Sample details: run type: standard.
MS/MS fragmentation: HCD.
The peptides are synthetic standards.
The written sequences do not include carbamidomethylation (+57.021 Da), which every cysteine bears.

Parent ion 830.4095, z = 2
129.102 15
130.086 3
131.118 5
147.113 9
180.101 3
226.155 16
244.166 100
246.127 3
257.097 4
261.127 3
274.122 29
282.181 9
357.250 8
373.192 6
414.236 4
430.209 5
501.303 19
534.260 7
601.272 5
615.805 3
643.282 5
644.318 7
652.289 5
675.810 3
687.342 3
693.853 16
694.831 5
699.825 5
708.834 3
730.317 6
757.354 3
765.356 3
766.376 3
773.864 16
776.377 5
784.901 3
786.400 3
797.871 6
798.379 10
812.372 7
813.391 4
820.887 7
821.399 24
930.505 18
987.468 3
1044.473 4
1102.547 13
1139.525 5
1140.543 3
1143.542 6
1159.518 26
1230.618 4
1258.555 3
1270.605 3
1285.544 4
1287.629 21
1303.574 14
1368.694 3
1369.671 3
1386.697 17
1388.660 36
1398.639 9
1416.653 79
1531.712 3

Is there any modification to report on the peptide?
No reportable modification.

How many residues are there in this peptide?
It has 16 residues.

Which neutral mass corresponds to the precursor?
1658.804 Da, which is the difference m/z − 1.00728 multiplied by 2.

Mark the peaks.
129.102: y1-H2O+ | 130.086: y1-NH3+ | 147.113: y1+ | 226.155: y2-H2O+ | 244.166: y2+ | 246.127: a2+ | 274.122: b2+ | 357.250: y3+ | 373.192: b3+ | 430.209: b4+ | 501.303: y5+ | 615.805: y12++ | 643.282: b13-H2O++ | 644.318: y13++ | 652.289: b13++ | 693.853: y14++ | 699.825: b14-H2O++ | 708.834: b14++ | 730.317: b7+ | 757.354: b15++ | 765.356: y15-NH3++ | 773.864: y15++ | 821.399: prec-H2O++ | 930.505: y9+ | 987.468: b9+ | 1102.547: y11+ | 1159.518: b11+ | 1230.618: y12+ | 1270.605: y13-NH3+ | 1287.629: y13+ | 1303.574: b13+ | 1368.694: y14-H2O+ | 1369.671: y14-NH3+ | 1386.697: y14+ | 1388.660: a14+ | 1398.639: b14-H2O+ | 1416.653: b14+

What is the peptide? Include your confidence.
LCVGQGDTRGDGSLPK
Certainty: firm, 99%

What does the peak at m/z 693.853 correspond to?
The peak at m/z 693.853 is y14++: the last 14 residues (VGQGDTRGDGSLPK), charge 2+.

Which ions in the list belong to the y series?
y1, y2, y3, y5, y9, y11, y12, y13, y14 and y15.

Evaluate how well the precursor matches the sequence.
Referenced to the computed m/z of 830.4096, the error is -0.1 ppm.